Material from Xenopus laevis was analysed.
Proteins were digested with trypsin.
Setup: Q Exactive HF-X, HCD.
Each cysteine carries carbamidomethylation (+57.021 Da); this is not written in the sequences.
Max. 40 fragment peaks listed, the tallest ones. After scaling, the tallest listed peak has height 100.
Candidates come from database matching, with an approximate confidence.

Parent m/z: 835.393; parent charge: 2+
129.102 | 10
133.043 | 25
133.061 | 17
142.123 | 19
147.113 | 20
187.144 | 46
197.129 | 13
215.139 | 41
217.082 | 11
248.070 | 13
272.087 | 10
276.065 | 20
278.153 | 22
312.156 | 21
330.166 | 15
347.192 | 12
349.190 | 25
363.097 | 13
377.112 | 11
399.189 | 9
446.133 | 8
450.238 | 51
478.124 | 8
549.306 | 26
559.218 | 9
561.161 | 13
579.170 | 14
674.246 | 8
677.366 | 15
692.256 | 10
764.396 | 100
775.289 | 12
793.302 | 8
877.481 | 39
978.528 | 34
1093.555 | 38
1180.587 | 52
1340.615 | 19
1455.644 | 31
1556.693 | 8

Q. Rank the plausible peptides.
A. ITDCSDTISQVTAMK
Probability: 99%

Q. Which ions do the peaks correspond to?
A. 129.102 -> y(1)-H2O; 133.043 -> immonium C(cam); 147.113 -> y(1); 187.144 -> a(2); 197.129 -> b(2)-H2O; 215.139 -> b(2); 217.082 -> internal TD; 248.070 -> internal CS; 276.065 -> internal DC; 278.153 -> y(2); 312.156 -> b(3)-H2O; 330.166 -> b(3); 349.190 -> y(3); 363.097 -> internal DCS; 377.112 -> internal TDC; 450.238 -> y(4); 478.124 -> internal DCSD; 549.306 -> y(5); 559.218 -> b(5)-H2O; 674.246 -> b(6)-H2O; 677.366 -> y(6); 692.256 -> b(6); 764.396 -> y(7); 775.289 -> b(7)-H2O; 793.302 -> b(7); 877.481 -> y(8); 978.528 -> y(9); 1093.555 -> y(10); 1180.587 -> y(11); 1340.615 -> y(12); 1455.644 -> y(13); 1556.693 -> y(14)

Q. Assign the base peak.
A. It is y(7) at m/z 764.396: the last 7 residues (SQVTAMK), charge 1+.

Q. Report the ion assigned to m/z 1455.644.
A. For m/z 1455.644, the assignment is y(13): the last 13 residues (DCSDTISQVTAMK), charge 1+.

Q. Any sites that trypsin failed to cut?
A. Zero.

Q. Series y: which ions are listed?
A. y1, y2, y3, y4, y5, y6, y7, y8, y9, y10, y11, y12, y13 and y14.